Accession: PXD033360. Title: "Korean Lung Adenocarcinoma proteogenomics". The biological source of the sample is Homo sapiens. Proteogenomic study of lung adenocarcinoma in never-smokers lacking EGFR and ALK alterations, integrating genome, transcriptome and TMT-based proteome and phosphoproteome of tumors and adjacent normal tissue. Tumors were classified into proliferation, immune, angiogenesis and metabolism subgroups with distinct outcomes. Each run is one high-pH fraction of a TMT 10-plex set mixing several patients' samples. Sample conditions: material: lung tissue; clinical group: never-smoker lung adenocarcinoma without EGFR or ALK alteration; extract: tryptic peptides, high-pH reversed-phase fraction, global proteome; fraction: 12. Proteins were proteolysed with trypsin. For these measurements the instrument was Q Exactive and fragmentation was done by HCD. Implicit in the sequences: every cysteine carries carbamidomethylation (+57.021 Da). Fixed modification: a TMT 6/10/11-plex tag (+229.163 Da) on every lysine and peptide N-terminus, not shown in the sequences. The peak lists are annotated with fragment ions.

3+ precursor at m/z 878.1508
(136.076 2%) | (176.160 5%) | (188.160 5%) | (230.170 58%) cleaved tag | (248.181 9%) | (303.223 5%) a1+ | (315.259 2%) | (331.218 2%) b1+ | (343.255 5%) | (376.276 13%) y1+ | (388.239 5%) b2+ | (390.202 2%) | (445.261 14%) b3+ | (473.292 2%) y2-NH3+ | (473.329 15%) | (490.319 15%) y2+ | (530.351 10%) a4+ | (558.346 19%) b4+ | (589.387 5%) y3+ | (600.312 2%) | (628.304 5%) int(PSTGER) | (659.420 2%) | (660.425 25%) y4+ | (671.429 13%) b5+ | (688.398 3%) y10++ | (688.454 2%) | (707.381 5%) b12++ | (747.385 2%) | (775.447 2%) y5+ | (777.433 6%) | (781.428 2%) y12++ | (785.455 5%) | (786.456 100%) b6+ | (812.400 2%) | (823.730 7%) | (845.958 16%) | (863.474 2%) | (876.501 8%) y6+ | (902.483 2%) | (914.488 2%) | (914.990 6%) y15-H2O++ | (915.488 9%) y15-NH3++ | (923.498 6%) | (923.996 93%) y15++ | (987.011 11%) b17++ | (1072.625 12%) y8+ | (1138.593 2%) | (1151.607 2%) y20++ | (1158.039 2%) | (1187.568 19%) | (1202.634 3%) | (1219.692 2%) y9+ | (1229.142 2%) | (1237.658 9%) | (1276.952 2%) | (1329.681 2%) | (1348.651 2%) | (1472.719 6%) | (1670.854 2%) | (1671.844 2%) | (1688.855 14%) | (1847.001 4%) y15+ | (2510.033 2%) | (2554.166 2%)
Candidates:
* TGGIIDPSTGERFPVTDAVNK (very strong)
Chemical formula: C110[13C]8H192N28[15N]2O37; Explained intensity: 72%; Cleavages seen: 16 of 20; Source protein: Plectin (PLEC, Q15149); Protein positions: 4455-4475; Neutral mass: 2631.431 Da; Cleavage: one end was not made by the enzyme